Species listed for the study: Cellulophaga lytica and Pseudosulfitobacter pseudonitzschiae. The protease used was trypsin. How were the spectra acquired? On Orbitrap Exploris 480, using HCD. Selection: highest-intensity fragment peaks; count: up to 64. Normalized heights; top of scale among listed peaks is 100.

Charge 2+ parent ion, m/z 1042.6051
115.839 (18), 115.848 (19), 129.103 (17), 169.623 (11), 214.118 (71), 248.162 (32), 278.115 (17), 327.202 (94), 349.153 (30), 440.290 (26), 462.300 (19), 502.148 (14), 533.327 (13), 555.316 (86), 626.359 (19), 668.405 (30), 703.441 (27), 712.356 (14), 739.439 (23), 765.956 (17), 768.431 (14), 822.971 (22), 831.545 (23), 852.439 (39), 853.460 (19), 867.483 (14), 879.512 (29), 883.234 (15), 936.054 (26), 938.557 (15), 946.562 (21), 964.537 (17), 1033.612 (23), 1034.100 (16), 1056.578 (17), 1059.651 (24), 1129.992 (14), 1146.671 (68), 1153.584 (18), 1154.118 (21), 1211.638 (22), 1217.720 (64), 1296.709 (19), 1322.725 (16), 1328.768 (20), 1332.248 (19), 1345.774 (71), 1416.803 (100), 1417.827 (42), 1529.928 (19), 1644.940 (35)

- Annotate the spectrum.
  y2 +TK: 248.16
y4 +TI: 462.30
y5 +A: 533.33
y7 +GL: 703.44
y8 +K: 831.55
y9 +D: 946.56
y10 +L: 1059.65
y11 +S: 1146.67
y12 +A: 1217.72
y13 +Q: 1345.77
y14 +A: 1416.80
y15 +I: 1529.93
y16 +D: 1644.94
y16²⁺: 822.97
y17²⁺ +I: 879.51
y18²⁺ +L: 936.05
b2 +VN: 214.12
b3 +L: 327.20
b4 +I: 440.29
b5 +D: 555.32
b6 +I: 668.41
b7 +A: 739.44
b8 +Q: 867.48
y1-H2O: 129.10
y13-NH3: 1328.77
parent-H2O²⁺: 1033.61
parent-NH3²⁺: 1034.10

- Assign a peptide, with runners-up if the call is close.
  VNLIDIAQASLDKGLATITK
Confidence in the match: almost certain

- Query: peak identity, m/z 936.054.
  For m/z 936.054, the assignment is y18²⁺: the last 18 residues (LIDIAQASLDKGLATITK), charge 2+.

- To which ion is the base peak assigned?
  Identity of m/z 1416.803: y14 - the last 14 residues (AQASLDKGLATITK), charge 1+.

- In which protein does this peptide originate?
  3-hydroxybutyryl-CoA dehydrogenase (Celly_3277, F0RF77, Cellulophaga lytica), residues 27 to 46.

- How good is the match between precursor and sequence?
  The calculated m/z is 1042.6017, so the error is +3.3 ppm.